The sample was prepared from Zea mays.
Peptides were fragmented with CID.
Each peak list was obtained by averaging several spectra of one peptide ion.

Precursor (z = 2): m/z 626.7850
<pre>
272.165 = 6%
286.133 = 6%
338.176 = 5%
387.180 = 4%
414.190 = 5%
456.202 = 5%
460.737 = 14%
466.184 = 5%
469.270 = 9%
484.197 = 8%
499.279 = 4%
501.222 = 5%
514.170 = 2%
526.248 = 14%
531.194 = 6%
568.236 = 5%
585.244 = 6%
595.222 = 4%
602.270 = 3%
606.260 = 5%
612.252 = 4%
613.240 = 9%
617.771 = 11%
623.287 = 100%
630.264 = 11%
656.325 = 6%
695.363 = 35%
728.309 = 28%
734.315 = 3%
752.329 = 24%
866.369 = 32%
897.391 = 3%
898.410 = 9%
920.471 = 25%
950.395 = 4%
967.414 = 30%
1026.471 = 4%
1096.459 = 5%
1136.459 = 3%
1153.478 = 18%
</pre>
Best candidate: VGETNEPGMYR [99%]
Mods: none | Formula: C52H81N15O19S | Cleavages seen: 7 of 10
Explained peaks: 286.133 is b3+, 338.176 is y2+, 387.180 is b4+, 484.197 is b5-NH3+, 501.222 is b5+, 568.236 is y10-H2O++, 602.270 is a6+, 606.260 is y5-NH3+, 612.252 is b6-H2O+, 613.240 is b6-NH3+, 617.771 is prec-H2O++, 623.287 is y5+, 630.264 is b6+, 734.315 is y6-H2O+, 752.329 is y6+, 866.369 is y7+, 950.395 is y8-NH3+, 967.414 is y8+, 1096.459 is y9+, 1136.459 is y10-NH3+, 1153.478 is y10+